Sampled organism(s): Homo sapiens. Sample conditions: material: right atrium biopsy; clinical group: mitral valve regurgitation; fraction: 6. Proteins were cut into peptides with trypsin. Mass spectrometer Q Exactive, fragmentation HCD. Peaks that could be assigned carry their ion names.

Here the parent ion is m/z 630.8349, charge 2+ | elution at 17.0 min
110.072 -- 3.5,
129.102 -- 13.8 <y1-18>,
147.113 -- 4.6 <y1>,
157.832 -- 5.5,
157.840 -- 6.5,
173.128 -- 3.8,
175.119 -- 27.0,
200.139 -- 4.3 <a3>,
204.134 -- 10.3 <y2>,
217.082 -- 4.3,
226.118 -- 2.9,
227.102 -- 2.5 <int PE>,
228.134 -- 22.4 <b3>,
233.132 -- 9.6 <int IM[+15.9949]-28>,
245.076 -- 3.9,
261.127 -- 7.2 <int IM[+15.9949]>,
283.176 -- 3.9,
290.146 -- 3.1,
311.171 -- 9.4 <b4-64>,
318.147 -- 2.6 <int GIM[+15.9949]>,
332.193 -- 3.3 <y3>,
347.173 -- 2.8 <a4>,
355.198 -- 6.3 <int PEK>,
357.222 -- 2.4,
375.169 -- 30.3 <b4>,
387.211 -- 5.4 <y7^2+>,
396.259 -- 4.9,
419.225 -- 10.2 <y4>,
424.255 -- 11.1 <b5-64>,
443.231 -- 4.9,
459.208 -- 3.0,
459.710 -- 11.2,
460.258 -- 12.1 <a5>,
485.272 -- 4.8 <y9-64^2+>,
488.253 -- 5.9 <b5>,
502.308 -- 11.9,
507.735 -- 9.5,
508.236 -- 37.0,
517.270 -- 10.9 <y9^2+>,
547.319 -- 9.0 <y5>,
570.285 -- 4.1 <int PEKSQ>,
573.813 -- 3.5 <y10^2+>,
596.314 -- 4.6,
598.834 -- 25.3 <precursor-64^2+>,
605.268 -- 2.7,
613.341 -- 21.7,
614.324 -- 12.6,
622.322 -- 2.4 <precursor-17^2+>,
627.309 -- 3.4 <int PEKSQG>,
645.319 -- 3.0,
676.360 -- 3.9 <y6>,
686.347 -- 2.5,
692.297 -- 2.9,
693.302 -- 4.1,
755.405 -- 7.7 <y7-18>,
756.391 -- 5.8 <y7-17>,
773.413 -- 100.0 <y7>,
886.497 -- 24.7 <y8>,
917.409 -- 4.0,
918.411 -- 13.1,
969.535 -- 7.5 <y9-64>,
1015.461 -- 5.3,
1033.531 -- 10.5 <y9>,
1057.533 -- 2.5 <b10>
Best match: GGIM[+15.9949]LPEKSQGK (near certain, 99%)
Modifications: oxidation on M4
Molecular formula: C53H93N15O18S
Monoisotopic mass: 1259.6544 Da